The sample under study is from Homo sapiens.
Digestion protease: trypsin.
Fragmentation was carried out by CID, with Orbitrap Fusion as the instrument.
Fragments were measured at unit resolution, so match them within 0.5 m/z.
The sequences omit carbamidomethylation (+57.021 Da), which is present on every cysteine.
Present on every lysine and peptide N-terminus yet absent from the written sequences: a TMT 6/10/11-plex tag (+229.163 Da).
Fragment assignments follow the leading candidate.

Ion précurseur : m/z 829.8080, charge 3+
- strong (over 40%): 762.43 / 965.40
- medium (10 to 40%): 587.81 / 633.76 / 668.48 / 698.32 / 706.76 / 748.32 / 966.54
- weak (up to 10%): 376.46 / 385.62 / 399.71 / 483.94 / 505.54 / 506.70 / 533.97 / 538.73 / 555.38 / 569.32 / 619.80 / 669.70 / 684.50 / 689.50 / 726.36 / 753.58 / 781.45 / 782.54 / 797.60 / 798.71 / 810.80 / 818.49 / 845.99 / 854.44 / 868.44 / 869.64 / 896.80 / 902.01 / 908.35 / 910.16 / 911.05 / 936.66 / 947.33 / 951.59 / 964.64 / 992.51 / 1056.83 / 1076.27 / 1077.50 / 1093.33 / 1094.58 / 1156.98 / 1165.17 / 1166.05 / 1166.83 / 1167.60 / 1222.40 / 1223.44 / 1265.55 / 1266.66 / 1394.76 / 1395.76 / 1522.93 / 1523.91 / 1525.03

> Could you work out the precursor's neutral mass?
It comes to 2486.402 Da, via (m/z − 1.00728) × 3.

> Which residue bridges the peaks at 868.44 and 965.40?
The gap amounts to 96.96; the matching residue is proline (P) at residue mass 97.05.

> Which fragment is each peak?
y_1 +K at 376.46; y_2 +E at 505.54; y_3 +Y at 668.48; y_4 +L at 781.45; y_5 +S at 868.44; y_6 +P at 965.40; y_13++ at 845.99; b_2 +KP at 684.50; b_7++ at 569.32; b_8++ +E at 633.76; b_9 +E at 1394.76; b_9++ at 698.32; b_10 +Q at 1522.93; b_10++ at 762.43; b_11++ +P at 810.80; b_15++ at 1056.83; y_2 isotope at 506.70; y_4 isotope at 782.54; y_5 isotope at 869.64; y_6 isotope at 966.54; b_9 isotope at 1395.76; b_10 isotope at 1523.91

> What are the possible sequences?
#1 KPLPGNAEEQPSLYEK (99%)

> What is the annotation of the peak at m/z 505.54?
The peak at m/z 505.54 belongs to y_2, i.e. the last 2 residues (EK), charge 1+.

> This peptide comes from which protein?
Novel acetylcholine receptor chaperone (TMEM35A, Q53FP2), residues 143 to 158.

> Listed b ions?
b2, b7, b8, b9, b10, b11 and b15.

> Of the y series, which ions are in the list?
y1, y2, y3, y4, y5, y6 and y13.